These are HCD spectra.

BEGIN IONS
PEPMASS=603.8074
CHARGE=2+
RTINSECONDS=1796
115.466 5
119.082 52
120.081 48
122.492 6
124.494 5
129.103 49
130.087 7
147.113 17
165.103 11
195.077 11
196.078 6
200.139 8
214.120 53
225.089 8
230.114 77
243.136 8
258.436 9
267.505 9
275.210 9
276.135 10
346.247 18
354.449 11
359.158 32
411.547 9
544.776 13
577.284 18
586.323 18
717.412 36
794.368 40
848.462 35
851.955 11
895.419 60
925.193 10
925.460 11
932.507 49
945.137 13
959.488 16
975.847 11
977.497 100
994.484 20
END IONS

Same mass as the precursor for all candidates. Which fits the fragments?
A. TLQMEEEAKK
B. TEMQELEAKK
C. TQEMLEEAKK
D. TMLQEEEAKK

Best fit: C

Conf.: secure
What each peak is: 147.113: y(1), 275.210: y(2), 346.247: y(3), 717.412: y(6), 848.462: y(7), 977.497: y(8), 230.114: b(2), 359.158: b(3), 129.103: y(1)-H2O, 130.087: y(1)-NH3, 586.323: y(5)-H2O, 959.488: y(8)-H2O, 544.776: y(9)-NH3^2, 200.139: int AK, 243.136: int LE